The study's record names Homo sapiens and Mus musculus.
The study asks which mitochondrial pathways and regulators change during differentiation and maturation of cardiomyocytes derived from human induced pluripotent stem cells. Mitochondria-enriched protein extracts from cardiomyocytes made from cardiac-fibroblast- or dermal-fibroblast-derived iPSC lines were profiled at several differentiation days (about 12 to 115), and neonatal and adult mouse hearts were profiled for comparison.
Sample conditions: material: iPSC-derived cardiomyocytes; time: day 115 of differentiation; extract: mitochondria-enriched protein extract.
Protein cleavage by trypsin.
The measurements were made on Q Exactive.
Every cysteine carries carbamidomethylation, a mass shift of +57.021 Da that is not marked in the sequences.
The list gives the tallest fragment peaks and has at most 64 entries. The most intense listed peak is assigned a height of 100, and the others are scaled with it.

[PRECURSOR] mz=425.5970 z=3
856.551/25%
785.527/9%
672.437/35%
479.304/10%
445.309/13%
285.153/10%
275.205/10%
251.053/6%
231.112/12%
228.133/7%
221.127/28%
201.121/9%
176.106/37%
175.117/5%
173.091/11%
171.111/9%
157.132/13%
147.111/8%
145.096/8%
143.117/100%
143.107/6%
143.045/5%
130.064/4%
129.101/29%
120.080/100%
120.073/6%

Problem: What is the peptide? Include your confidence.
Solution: GLFTAINLGLKK (confident, 99%)

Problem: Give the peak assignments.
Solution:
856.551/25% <y8>
785.527/9% <none>
672.437/35% <y6>
479.304/10% <y9²⁺>
445.309/13% <y4>
285.153/10% <internal-NLG>
275.205/10% <y2>
251.053/6% <none>
231.112/12% <none>
228.133/7% <internal-IN>
221.127/28% <none>
201.121/9% <none>
176.106/37% <none>
175.117/5% <none>
173.091/11% <internal-TA>
171.111/9% <b2>
157.132/13% <none>
147.111/8% <y1>
145.096/8% <internal-TA-CO>
143.117/100% <a2>
143.107/6% <none>
143.045/5% <none>
130.064/4% <none>
129.101/29% <y1-H2O>
120.080/100% <Imm-F>
120.073/6% <none>

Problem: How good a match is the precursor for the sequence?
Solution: Calculated m/z: 425.5992; error: -5.2 ppm.